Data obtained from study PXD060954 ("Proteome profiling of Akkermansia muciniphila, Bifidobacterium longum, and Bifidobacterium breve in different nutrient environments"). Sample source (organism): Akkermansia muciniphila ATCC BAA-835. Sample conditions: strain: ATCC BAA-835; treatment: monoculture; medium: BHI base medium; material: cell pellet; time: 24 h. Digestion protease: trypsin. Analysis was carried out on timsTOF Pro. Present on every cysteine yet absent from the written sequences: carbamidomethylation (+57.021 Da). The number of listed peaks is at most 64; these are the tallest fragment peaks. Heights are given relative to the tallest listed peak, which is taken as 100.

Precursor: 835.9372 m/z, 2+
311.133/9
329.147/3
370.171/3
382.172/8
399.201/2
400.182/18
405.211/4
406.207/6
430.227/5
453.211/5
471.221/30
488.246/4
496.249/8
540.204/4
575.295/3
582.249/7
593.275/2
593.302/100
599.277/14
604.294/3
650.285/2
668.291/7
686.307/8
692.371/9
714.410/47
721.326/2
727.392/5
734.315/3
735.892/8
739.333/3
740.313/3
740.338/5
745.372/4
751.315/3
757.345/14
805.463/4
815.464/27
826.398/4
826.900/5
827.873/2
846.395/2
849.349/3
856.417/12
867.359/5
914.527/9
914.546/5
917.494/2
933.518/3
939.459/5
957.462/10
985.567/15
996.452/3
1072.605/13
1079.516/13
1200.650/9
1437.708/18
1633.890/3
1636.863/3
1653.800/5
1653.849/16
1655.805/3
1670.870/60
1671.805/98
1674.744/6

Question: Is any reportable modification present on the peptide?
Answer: No, nothing to report.

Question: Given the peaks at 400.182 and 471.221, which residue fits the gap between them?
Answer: The spacing of 71.039 matches alanine (A), whose residue mass is 71.037.

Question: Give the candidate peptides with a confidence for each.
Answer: EAQAAQSAVTPVLETR [99%]

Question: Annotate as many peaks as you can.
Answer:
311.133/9 [b3-H2O]
329.147/3 [b3]
370.171/3 [none]
382.172/8 [b4-H2O]
399.201/2 [none]
400.182/18 [b4]
405.211/4 [y3]
406.207/6 [none]
430.227/5 [none]
453.211/5 [b5-H2O]
471.221/30 [b5]
488.246/4 [none]
496.249/8 [none]
540.204/4 [none]
575.295/3 [none]
582.249/7 [b6-NH3]
593.275/2 [none]
593.302/100 [none]
599.277/14 [b6]
604.294/3 [none]
650.285/2 [none]
668.291/7 [b7-H2O]
686.307/8 [b7]
692.371/9 [none]
714.410/47 [y6]
721.326/2 [none]
727.392/5 [y14-NH3++]
734.315/3 [none]
735.892/8 [y14++]
739.333/3 [b8-H2O]
740.313/3 [b8-NH3]
740.338/5 [none]
745.372/4 [none]
751.315/3 [none]
757.345/14 [b8]
805.463/4 [none]
815.464/27 [y7]
826.398/4 [none]
826.900/5 [none]
827.873/2 [none]
846.395/2 [none]
849.349/3 [none]
856.417/12 [b9]
867.359/5 [none]
914.527/9 [y8]
914.546/5 [none]
917.494/2 [none]
933.518/3 [none]
939.459/5 [b10-H2O]
957.462/10 [b10]
985.567/15 [y9]
996.452/3 [none]
1072.605/13 [y10]
1079.516/13 [none]
1200.650/9 [y11]
1437.708/18 [none]
1633.890/3 [none]
1636.863/3 [none]
1653.800/5 [none]
1653.849/16 [none]
1655.805/3 [none]
1670.870/60 [p]
1671.805/98 [none]
1674.744/6 [none]
Probably mixed in: AYFNDGAQLVPPHDK (2+), giving y3 399.201, y4 496.249, y5 593.302, y6 692.371, b8 867.359, y8 933.518, b10 1079.516, y13 1437.708